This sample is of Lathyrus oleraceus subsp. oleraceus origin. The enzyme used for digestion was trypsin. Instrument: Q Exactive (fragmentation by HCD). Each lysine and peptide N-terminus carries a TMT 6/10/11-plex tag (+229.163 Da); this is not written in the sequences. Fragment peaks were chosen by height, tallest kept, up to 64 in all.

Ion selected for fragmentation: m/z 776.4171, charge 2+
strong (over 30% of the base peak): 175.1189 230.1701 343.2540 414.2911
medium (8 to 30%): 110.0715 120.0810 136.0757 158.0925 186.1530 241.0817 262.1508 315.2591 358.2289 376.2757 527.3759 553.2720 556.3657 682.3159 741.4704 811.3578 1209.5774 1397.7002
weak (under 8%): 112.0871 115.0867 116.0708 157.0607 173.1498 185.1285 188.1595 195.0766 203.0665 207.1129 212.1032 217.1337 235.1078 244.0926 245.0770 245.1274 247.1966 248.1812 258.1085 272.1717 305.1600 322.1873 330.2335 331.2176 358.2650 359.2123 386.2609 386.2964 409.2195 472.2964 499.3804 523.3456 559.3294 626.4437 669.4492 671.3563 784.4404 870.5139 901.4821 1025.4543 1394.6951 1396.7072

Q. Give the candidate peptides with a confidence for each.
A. {"LAIVDEEGSSFR": "near certain"}

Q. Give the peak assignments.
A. 112.09 -> immonium R-NH3; 120.08 -> immonium F; 158.09 -> y1-NH3; 175.12 -> y1; 185.13 -> internal-AI; 207.11 -> internal-SF-CO; 230.17 -> cleaved tag; 235.11 -> internal-SF; 245.08 -> internal-DE; 305.16 -> y2-NH3; 315.26 -> a1; 322.19 -> y2; 343.25 -> b1; 386.30 -> a2; 409.22 -> y3; 414.29 -> b2; 499.38 -> a3; 527.38 -> b3; 553.27 -> y5; 626.44 -> b4; 682.32 -> y6; 741.47 -> b5; 811.36 -> y7; 870.51 -> b6; 1025.45 -> y9; 1209.58 -> y11

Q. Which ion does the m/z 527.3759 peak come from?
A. That's b3 at m/z 527.3759, in other words the first 3 residues (LAI), charge 1+.

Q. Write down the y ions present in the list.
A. y1, y2, y3, y5, y6, y7, y9 and y11.